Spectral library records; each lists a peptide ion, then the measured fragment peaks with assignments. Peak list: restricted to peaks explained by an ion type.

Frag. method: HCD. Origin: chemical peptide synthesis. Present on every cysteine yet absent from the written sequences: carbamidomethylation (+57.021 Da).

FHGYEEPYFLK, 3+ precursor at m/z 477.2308
102.055 17 Imm-E
110.071 6 Imm-H
120.081 8 Imm-F
129.102 6 y1-H2O+
130.086 4 y1-NH3+
136.076 9 Imm-Y
147.113 12 y1+
241.081 9 int EE-H2O
259.092 4 int EE
260.196 10 y2+
261.122 5 int PY
261.159 3 int FL
277.154 5 y4-NH3++
285.135 15 b2+
311.139 5 int YF
317.634 10 b5++
334.194 92 y5++
342.156 7 b3+
373.151 8 b6-H2O++
382.155 10 b6++
407.265 23 y3+
408.192 9 int PYF
430.682 4 b7++
505.219 17 b4+
521.276 4 int PYFL
570.329 23 y4+
606.267 4 a5+
616.254 5 b5-H2O+
634.262 45 b5+
667.381 100 y5+
735.306 4 a6+
745.292 6 b6-H2O+
763.304 42 b6+
778.411 4 y6-H2O+
796.429 3 y6+
Confidence: very strong

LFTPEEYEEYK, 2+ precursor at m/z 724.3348
120.081 6 Imm-F
147.113 2 y1+
181.097 1 int TP-H2O
199.108 1 int TP
233.165 39 a2+
249.123 5 int FT
261.160 54 b2+
310.176 7 y2+
344.197 1 b3-H2O+
356.144 1 int PEE
362.207 35 b3+
439.219 2 y3+
543.735 61 y8++
568.262 2 y4+
585.253 48 y9-H2O++
594.258 77 y9++
658.787 10 y10-H2O++
667.793 1 y10++
715.329 76 p-H2O++
731.326 5 y5+
777.293 2 int PEEYEE
860.369 6 y6+
989.409 7 y7+
1086.462 100 y8+
1120.482 2 b9-H2O+
1169.502 1 y9-H2O+
1187.510 47 y9+
1334.578 4 y10+
Confidence: very strong

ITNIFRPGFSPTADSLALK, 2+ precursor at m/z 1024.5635
129.102 53 y1-H2O+
130.086 22 y1-NH3+
147.112 59 y1+
215.139 15 b2+
228.135 13 int NI
242.185 14 y2-H2O+
260.197 58 y2+
311.170 20 b3-H2O+
329.182 39 b3+
331.234 53 y3+
414.269 15 a4+
442.269 14 b4+
444.319 19 y4+
472.205 18 int PTADS
531.351 33 y5+
745.430 61 b6+
794.393 20 b15-NH3++
802.904 21 b15++
1046.575 30 b9+
1105.617 16 a10+
1133.605 54 b10+
1303.668 26 y13+
1331.707 15 b12+
1459.812 12 y14+
1517.779 100 b14+
1586.790 14 b15-H2O+
1604.807 35 b15+
1689.895 33 a16+
1717.889 16 b16+
1788.936 50 b17+
1902.013 24 b18+
Confidence: very strong

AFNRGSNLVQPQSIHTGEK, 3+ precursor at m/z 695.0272
101.071 6 Imm-Q
120.081 5 Imm-F
129.102 8 y1-H2O+
228.134 6 int NL
374.181 4 b7++
422.210 6 b8-NH3++
430.721 23 b8++
434.225 6 y4+
471.746 7 b9-NH3++
480.257 12 b9++
498.759 53 y9++
544.286 8 b10++
553.785 10 y10-H2O++
554.276 22 y10-NH3++
571.283 7 y5+
603.318 4 y11-H2O++
689.353 18 p-NH3+++
747.354 19 b7+
771.397 14 y7+
860.439 48 b8+
899.458 5 y8+
931.505 7 a9+
959.506 42 b9+
978.497 5 y9-H2O+
996.511 100 y9+
1059.566 4 a10+
1087.565 33 b10+
1107.546 18 y10-NH3+
1124.562 12 y10+
1223.639 5 y11+
Confidence: very strong